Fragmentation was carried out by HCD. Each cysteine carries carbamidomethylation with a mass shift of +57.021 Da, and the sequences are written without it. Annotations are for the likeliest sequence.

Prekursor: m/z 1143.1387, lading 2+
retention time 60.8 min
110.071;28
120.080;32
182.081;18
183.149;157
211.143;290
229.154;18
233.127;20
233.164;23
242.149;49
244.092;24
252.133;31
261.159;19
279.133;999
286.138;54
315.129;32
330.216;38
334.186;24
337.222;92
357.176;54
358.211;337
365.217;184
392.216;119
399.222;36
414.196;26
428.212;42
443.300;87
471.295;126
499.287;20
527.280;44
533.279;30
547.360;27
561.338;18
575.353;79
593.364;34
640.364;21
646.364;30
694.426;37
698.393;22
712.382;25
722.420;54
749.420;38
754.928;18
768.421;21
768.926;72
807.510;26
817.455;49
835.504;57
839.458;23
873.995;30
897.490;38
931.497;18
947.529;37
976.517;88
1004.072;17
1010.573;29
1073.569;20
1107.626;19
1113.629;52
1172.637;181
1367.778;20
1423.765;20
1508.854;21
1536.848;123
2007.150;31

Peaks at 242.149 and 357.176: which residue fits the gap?
The match is aspartate (D): gap 115.027, residue mass 115.027.

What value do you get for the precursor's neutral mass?
Subtract 1.00728 from the m/z and multiply the result by 2: 2284.263 Da.

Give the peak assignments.
182.081 = y1 | 279.133 = y2 | 392.216 = y3 | 749.420 = y6 | 1113.629 = y10 | 242.149 = b2 | 357.176 = b3 | 428.212 = b4 | 527.280 = b5 | 640.364 = b6 | 768.421 = b8 | 839.458 = b9 | 976.517 = b10 | 1073.569 = b11 | 1172.637 = b12 | 1423.765 = b15 | 712.382 = b15^2+ | 1536.848 = b16 | 768.926 = b16^2+ | 817.455 = b17^2+ | 873.995 = b18^2+ | 947.529 = b19^2+ | 2007.150 = b20 | 1004.072 = b20^2+ | 499.287 = a5 | 1508.854 = a16 | 183.149 = int(LP-CO) | 211.143 = int(LP) | 233.164 = int(LF-CO) | 244.092 = int(QD) | 252.133 = int(PPG) | 261.159 = int(LF) | 286.138 = int(DAV) | 315.129 = int(QDA) | 334.186 = int(HPV) | 358.211 = int(PLF) | 365.217 = int(PPGL) | 399.222 = int(DAVL) | 414.196 = int(QDAV) | 471.295 = int(LPLF) | 561.338 = int(PVPPGL) | 575.353 = int(PPGLPL) | 110.071 = immonium H | 120.080 = immonium F

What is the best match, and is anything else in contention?
LQDAVLGAAHPVPPGLPLFLPY [near certain]

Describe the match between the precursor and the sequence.
With a calculated m/z of 1143.1383, the error comes to +0.4 ppm.

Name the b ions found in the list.
b2, b3, b4, b5, b6, b8, b9, b10, b11, b12, b15, b16, b17, b18, b19 and b20.